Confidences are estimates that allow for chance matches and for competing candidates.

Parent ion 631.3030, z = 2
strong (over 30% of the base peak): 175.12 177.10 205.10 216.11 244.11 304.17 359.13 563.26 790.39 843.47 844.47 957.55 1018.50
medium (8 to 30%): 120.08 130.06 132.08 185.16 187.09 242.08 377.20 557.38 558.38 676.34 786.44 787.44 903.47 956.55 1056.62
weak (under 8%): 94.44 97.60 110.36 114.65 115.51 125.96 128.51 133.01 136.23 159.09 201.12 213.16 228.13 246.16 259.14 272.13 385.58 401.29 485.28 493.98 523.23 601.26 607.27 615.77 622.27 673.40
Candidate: GWDLNLGEMAR
Posterior probability: 99%
PTMs: none | Elemental formula: C54H84N16O17S | Backbone bonds with an ion: 8 of 10 | Precursor neutral mass: 1260.591 Da
Fragment matches: {"y7": 790.39, "y9": 1018.50, "y5": 563.26, "b3": 359.13, "b2": 244.11, "a2": 216.11, "y1": 175.12, "y6": 676.34, "y8": 903.47, "y3": 377.20, "y2": 246.16, "imm(W)": 159.09}
Looks chimeric with: GFVLGNDGVLLR [z=2] - b2 205.10, b3 304.17, y3 401.29, y5 557.38, y7 786.44, y8 843.47, y9 956.55

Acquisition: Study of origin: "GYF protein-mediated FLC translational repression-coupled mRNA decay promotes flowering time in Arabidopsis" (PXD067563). Sample source (organism): Arabidopsis thaliana. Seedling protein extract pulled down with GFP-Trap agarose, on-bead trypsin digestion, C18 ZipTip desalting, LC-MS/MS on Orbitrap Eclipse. The sample: material: seedlings; time: 1 week old; genotype: wild type; treatment: GFP-Trap pull-down; extract: GFP-Trap immunoprecipitate, on-bead digest. The protein sample was treated with trypsin for digestion. The spectra come from Orbitrap Eclipse, and fragmentation was by HCD.